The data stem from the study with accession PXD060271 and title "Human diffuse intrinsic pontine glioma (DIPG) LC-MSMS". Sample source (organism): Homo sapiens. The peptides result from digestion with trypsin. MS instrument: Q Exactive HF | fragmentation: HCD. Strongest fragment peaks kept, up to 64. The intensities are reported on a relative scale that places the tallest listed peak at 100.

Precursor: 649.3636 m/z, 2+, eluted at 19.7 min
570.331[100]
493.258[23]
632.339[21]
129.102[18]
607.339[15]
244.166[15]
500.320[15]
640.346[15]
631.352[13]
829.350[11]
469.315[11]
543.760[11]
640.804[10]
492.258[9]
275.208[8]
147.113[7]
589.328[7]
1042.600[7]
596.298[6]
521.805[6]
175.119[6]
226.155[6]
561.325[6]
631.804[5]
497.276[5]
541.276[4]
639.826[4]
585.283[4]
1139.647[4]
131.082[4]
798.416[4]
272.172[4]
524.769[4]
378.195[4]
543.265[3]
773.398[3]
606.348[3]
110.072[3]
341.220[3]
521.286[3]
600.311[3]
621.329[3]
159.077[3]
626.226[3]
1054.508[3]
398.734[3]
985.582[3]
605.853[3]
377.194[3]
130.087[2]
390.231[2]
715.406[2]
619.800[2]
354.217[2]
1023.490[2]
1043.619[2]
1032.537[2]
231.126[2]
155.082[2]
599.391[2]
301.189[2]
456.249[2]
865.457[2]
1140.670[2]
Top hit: SAPGGGSK[Carbamidomethyl]VPQKK, moderate, 70%
Matched peaks: 129.10 -> y1-H2O, 130.09 -> y1-NH3, 131.08 -> a2, 147.11 -> y1, 159.08 -> b2, 275.21 -> y2, 354.22 -> PQK internal, 500.32 -> y4, 521.81 -> y10^2+, 541.28 -> PGGGSK[Carbamidomethyl] internal, 561.33 -> y11-H2O^2+, 570.33 -> y11^2+, 599.39 -> y5, 605.85 -> y12^2+, 798.42 -> b9, 985.58 -> y9, 1042.60 -> y10, 1139.65 -> y11